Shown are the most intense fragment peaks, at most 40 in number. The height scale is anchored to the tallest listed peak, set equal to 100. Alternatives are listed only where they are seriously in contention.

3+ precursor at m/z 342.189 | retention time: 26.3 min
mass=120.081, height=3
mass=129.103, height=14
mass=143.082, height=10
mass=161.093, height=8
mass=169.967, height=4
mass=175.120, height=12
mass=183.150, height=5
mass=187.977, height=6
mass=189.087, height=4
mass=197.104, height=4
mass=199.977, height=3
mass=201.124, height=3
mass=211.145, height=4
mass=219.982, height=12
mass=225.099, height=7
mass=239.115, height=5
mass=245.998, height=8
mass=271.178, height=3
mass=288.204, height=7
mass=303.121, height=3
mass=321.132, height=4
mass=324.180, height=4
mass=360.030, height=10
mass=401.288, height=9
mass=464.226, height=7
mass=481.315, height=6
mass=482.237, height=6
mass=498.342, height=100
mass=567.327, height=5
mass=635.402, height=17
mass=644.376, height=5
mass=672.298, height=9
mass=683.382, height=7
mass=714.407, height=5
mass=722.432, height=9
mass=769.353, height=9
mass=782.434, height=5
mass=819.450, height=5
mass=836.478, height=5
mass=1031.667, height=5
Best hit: STNSHPILR [0.99]
Mods: none | Molecular formula: C43H73N15O14 | Matched intensity: 57% | Cleavages seen: 7 of 8 | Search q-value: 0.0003
Ion assignments: a2 161.093, y1 175.120, internal PI-CO 183.150, b2 189.087, internal SH-CO 197.104, internal PI 211.145, internal SH 225.099, y2-NH3 271.178, y2 288.204, y3 401.288, y4-NH3 481.315, y4 498.342, y5 635.402, y6 722.432, y7-NH3 819.450, y7 836.478

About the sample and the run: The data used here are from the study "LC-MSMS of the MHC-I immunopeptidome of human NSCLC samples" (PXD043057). Derived from Homo sapiens. Conditions of this sample: material: lung tumor tissue; clinical group: non-small cell lung carcinoma; extract: MHC class I immunoprecipitation (W6/32), eluted peptides. The analysis was done without digesting the sample with a protease. Data were collected on orbitrap.